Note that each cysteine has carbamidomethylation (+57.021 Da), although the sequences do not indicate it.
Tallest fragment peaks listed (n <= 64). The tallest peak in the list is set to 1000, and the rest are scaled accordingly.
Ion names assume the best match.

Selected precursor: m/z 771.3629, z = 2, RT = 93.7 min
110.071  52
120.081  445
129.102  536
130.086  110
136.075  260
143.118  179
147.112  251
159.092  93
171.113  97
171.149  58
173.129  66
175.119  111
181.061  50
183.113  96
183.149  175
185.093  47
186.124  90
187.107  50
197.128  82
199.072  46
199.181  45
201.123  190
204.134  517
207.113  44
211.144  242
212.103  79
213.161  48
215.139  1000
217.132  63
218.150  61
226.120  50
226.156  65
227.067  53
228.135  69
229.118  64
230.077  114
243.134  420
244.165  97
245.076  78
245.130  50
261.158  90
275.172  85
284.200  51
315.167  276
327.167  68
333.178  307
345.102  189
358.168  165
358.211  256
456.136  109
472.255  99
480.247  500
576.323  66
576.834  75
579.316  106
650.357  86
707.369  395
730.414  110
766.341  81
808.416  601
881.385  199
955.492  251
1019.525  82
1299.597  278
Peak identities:
147.112	y1 +K
204.134	y2 +G
333.178	y3 +E
480.247	y4 +F
579.316	y5 +V
650.357	y6 +A
707.369	y7 +G
808.416	y8 +T
955.492	y9 +F
1299.597	y12 +DND
243.134	b2 +LE
358.168	b3 +D
129.102	y1-H2O
130.086	y1-NH3
186.124	y2-H2O
187.107	y2-NH3
315.167	y3-H2O
215.139	a2
143.118	internal AV-CO
171.113	internal AV
227.067	internal ED-H2O
228.135	internal GAV
230.077	internal DN
245.076	internal ED
345.102	internal DND
120.081	imm F
Peptide call: LEDNDFTGAVFEGK
Assignment confidence: near certain, 99%
Modified residues: none
Molecular formula: C68H100N16O25
Precursor error: +4.3 ppm
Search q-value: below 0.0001

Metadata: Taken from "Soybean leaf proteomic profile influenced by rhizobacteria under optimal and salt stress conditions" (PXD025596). In terms of species, the sample is from Glycine max. Sample details: material: leaf; setting: growth chamber, vermiculite; time: 28 days after planting. The protease here was trypsin. The data come from Q Exactive HF.